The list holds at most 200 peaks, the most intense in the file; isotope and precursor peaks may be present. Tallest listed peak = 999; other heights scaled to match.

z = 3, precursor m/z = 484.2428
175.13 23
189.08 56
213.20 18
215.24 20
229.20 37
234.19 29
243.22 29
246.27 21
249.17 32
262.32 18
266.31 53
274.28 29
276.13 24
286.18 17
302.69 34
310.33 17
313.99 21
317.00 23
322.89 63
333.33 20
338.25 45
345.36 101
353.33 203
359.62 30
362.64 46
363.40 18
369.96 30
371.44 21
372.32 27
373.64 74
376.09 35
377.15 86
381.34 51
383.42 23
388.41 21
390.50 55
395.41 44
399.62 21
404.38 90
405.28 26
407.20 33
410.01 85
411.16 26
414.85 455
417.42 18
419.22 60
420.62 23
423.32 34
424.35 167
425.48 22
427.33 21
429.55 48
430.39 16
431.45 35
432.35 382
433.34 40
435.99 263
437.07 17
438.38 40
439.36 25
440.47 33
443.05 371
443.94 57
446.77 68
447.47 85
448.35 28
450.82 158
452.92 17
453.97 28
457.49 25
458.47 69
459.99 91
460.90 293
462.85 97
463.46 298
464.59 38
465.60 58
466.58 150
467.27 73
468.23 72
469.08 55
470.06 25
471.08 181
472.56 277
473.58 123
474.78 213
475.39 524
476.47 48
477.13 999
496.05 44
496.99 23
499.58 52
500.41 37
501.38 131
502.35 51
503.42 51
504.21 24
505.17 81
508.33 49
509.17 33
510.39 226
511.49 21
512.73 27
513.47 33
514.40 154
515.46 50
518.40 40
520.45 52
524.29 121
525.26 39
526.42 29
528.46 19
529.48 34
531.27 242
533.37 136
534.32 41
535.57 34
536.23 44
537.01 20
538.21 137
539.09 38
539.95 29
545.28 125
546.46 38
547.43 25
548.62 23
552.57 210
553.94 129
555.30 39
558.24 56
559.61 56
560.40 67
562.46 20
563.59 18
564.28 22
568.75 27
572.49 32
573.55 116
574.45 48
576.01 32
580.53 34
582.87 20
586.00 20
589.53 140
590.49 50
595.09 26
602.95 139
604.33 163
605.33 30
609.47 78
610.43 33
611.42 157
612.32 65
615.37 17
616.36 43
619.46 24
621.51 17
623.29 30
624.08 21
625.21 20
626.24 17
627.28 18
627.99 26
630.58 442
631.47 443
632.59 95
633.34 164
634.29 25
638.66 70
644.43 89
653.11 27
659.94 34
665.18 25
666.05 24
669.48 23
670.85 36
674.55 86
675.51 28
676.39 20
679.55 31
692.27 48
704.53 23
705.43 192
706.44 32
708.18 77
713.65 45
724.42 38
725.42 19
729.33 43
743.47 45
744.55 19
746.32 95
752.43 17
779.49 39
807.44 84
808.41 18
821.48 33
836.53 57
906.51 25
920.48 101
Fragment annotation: 353.33 y7 2+, 705.43 y7, 424.35 b8 2+, 633.34 b6, 604.33 y6, 538.21 y11 2+, 533.37 y5, 545.28 b5-NH3, 524.29 b10 2+, 746.32 b7, 459.99 b9 2+, 404.38 y4, 410.01 y8 2+, 505.17 b4, 534.32 y5 13C, 546.46 b5-NH3 13C, 229.20 b2, 706.44 y7 13C, 605.33 y6 13C, 234.19 y2, 405.28 y4 13C, 634.29 b6 13C
Proposed sequence: NNFEGAITAEAVSK
Est. probability: 90%
Lower-ranked matches: n/a
PTMs: none
Formula: C62H99N17O23
Calculated monoisotopic mass: 1449.7100 Da
Mass error: -2.3 ppm
Matched intensity: 14%
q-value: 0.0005
Precursor neutral mass: 1449.707 Da
Order not shown by the fragments: G5-A6, A11-V12, S13-K14

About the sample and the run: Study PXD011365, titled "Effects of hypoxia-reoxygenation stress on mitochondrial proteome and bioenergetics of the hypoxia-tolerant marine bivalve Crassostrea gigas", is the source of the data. Species sampled: Magallana gigas. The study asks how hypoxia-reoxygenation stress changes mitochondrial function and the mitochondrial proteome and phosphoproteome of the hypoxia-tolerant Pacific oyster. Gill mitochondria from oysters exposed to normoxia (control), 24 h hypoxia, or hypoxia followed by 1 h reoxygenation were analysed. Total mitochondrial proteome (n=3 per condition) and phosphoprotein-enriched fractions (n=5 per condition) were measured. Sample details: material: gill mitochondria; extract: phosphoprotein-enriched mitochondrial proteins. Protease: trypsin. MS2 resolution: low (0.5 m/z tolerance).